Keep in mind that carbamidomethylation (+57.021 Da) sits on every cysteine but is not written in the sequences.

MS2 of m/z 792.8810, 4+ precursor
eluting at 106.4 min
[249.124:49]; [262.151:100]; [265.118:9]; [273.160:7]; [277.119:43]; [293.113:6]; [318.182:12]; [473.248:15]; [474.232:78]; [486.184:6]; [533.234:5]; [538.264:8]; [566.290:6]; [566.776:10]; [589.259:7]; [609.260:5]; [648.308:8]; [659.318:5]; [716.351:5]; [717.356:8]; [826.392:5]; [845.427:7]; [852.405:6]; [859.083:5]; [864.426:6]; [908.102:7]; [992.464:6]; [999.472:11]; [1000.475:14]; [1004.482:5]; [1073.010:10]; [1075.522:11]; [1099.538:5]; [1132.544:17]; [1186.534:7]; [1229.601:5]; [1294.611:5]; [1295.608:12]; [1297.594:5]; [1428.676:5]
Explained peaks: 262.151 is y2+ | 474.232 is y4+ | 589.259 is y5+ | 717.356 is y6+ | 864.426 is y7+ | 1075.522 is y9+ | 538.264 is y9++ | 1132.544 is y10+ | 566.776 is y10++ | 1295.608 is y11+ | 648.308 is y11++ | 826.392 is y14++ | 1004.482 is y17++ | 1073.010 is y18++ | 859.083 is y22+++ | 908.102 is y23+++ | 318.182 is b3+ | 249.124 is int(FT) | 277.119 is int(FE)
Best candidate: GIFEFTDTIHNEIDLQYGPNFKDPN(deam)SR
P(correct): 0.98
Elemental formula: C142H206N36O47
Precursor mass error: +3.6 ppm
Bonds covered: 14 of 26
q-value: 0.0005
Observed mass: 3167.495 Da

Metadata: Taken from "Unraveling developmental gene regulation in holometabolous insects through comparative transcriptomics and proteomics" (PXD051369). Taxon: Bombyx mori. Sample conditions: material: whole animal; time: egg, freshly laid (white); stage: egg. Proteins were proteolysed with trypsin. Instrument: Orbitrap Exploris 480; fragmentation: HCD.